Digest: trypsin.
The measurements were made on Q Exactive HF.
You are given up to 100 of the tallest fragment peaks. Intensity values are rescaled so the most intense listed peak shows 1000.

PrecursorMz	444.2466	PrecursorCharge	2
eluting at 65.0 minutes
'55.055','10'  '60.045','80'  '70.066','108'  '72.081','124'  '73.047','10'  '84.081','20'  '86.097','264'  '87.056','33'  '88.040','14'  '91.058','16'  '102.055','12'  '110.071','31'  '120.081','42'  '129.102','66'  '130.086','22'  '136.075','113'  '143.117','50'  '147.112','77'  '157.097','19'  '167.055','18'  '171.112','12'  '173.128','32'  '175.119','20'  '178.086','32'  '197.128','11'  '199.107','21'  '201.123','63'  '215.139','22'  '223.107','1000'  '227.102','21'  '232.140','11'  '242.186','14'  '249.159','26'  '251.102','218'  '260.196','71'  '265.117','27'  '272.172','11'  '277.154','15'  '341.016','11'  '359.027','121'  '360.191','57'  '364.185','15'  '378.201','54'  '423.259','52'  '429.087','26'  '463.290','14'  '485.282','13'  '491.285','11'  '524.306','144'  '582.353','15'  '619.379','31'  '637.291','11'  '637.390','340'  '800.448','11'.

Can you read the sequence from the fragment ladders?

Precursor m/z 444.2466 at 2+ works out to 886.479 Da neutral mass.

Series: y; read from: C-terminus; start: water plus a proton (19.018):
y1 147.112: +128.094 = K
y2 260.196: +113.084 = L/I
y3 423.259: +163.063 = Y
y4 524.306: +101.047 = T
y5 637.390: +113.084 = L/I
y6 800.448: +163.058 = Y
Step from the last y ion to MH+: 87.04 = S

With a proton (1.007) as the starting point, the b ladder from the N-terminus reads:
b2 251.102: +250.095 = a gap, perhaps S + Y
b3 364.185: +113.083 = L/I

Record: peptide SYLTYLK, matched; mass 886.480 Da, calculated. Caveat: nothing in these steps tells L from I.

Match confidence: almost certain, 99%
Peak assignments: y_1+ 147.112; y_2+ 260.196; y_3+ 423.259; y_4+ 524.306; y_5+ 637.390; y_6+ 800.448; b_2+ 251.102; b_3+ 364.185; y_1-H2O+ 129.102; y_1-NH3+ 130.086; y_2-H2O+ 242.186; y_5-H2O+ 619.379; a_1+ 60.045; a_2+ 223.107; LT-H2O internal 197.128; LT internal 215.139; YL-CO internal 249.159; TY internal 265.117; YL internal 277.154; YLT-H2O internal 360.191; YLT internal 378.201; LTYL internal 491.285; K-NH3 immonium 84.081; L/I immonium 86.097; Y immonium 136.075